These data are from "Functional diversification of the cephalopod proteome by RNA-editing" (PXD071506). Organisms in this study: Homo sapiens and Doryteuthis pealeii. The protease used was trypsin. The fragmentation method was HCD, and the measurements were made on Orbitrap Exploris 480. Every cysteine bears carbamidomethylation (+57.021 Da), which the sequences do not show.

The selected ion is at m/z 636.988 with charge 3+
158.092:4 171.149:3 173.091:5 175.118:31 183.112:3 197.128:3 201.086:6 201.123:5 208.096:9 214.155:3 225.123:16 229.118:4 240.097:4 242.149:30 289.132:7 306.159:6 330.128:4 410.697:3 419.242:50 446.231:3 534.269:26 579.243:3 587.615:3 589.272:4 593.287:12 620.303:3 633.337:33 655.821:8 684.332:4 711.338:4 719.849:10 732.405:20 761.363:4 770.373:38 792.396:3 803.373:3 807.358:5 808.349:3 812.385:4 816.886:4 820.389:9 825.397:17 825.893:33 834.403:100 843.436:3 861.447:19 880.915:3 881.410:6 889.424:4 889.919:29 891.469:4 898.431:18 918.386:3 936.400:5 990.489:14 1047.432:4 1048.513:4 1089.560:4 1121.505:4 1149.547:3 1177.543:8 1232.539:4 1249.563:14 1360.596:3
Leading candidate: none found
Measured neutral mass: 1907.942 Da